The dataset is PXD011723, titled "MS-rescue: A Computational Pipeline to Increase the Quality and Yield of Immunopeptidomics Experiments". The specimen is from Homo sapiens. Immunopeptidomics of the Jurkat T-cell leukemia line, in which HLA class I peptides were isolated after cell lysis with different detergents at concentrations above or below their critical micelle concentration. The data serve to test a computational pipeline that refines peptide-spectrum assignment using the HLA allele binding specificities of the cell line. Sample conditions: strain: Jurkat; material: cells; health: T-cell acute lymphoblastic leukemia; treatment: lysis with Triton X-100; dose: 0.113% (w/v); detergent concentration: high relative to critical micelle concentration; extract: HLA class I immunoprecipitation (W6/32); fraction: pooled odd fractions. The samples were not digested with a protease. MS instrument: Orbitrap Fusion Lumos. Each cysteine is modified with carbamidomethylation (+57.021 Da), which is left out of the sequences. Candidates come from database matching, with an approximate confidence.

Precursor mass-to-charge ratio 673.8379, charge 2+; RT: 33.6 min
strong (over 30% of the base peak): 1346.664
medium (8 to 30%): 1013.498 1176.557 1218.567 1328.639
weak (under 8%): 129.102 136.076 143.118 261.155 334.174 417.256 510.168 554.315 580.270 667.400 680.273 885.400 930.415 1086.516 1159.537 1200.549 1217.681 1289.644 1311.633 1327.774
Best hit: GIYEYTLVM[Oxidation]NK
P(correct): 0.99
Molecular formula: C61H95N13O19S
Calculated monoisotopic mass: 1345.6588 Da
Precursor mass error: +1.8 ppm
Explained intensity: 75%
Bond coverage: 5 of 10
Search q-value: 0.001
Source protein: Complement component C8 beta chain (C8B, P07358)
Residues whose order the peaks leave open: E4-M9
Ions assigned: y_1-H2O (129.102) | imm. Y (136.076) | a_2 (143.118) | y_2 (261.155) | b_3 (334.174) | y_9-NH3^2 (580.270) | y_8 (1013.498) | b_9 (1086.516) | y_9-NH3 (1159.537) | y_9 (1176.557) | b_10 (1200.549) | y_10 (1289.644) | precursor (1346.664)